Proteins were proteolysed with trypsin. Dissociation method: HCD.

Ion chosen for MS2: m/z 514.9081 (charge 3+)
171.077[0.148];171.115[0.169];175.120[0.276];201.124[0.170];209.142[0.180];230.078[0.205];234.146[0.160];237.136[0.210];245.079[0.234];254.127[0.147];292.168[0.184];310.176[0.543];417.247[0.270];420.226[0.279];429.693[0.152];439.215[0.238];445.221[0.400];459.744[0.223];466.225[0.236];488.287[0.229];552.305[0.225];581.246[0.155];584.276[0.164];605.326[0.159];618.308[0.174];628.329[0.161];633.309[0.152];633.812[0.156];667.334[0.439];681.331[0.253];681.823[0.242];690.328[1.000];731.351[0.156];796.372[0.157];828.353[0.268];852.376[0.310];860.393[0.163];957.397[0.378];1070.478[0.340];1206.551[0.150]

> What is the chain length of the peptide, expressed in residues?
The peptide is 12 residues long.

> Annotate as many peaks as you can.
y2 310.176, y4 552.305, y5 667.334, y6 796.372, y10++ 633.309, y11++ 690.328, b5 618.308, y2-H2O 292.168, y11-H2O++ 681.331, y11-NH3++ 681.823, b7-H2O++ 429.693, y10++ isotope 633.812

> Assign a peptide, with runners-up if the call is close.
YNRPSEEDELYK (prob. 99%)